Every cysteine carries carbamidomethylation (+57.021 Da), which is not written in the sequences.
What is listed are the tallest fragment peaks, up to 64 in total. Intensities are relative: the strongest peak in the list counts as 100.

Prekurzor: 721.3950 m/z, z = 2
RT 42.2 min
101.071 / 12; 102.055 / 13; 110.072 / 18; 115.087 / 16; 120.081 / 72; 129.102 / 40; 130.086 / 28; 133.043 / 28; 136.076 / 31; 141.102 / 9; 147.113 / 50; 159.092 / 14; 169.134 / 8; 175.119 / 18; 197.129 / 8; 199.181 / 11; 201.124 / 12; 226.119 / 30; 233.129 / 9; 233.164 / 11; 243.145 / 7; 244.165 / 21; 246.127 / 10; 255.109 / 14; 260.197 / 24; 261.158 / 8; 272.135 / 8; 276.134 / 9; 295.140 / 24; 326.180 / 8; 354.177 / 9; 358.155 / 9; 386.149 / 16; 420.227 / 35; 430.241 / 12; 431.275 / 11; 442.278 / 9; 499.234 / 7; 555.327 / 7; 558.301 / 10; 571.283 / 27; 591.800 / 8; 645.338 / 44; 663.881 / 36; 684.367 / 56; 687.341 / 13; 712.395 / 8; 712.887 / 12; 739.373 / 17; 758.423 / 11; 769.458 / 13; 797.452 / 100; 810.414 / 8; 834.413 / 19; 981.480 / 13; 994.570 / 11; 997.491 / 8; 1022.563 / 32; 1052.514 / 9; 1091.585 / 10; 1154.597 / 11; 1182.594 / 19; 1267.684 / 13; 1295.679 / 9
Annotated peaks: y1 (147.113) | y2 (260.197) | y3 (420.227) | y5 (645.338) | y6 (758.423) | y11(2+) (663.881) | b2 (272.135) | b5 (555.327) | b6 (684.367) | b7 (797.452) | b9 (1022.563) | b10 (1182.594) | b10(2+) (591.800) | b11 (1295.679) | y1-H2O (129.102) | y1-NH3 (130.086) | b2-NH3 (255.109) | b3-NH3 (354.177) | a7 (769.458) | a9 (994.570) | a10 (1154.597) | a11 (1267.684) | p-H2O(2+) (712.395) | p-NH3(2+) (712.887) | int(PQ) (226.119) | int(PQC) (386.149) | int(LPQC) (499.234) | Imm-Q (101.071) | Imm-E (102.055) | Imm-C(cam) (133.043)
Ranking:
1. DRVLAELPQCLK 0.99
Elemental formula: C62H108N18O19S
Precursor error: -0.3 ppm
Intensity explained: 58%
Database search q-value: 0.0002
Observed mass: 1440.775 Da
Likely co-fragmented peptide: REGIDPAPYYWYTDQRK (3+, m/z 720.02): y3 (431.275) | b5 (571.283) | b7 (739.373) | y6 (810.414)

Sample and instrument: Organisms in this study: Homo sapiens and Mus musculus. The study profiles the proteome of exosomes and exomeres from cancer cell lines, tissue explants, plasma and other bodily fluids to find pan-exosome markers and cancer-specific exosomal protein biomarkers. Experimental condition: strain: 4T1 (breast cancer cell line); material: exosomes from cell culture supernatant; extract: sequential ultracentrifugation, tryptic digest. Proteins were proteolysed with trypsin. Fragmentation by HCD.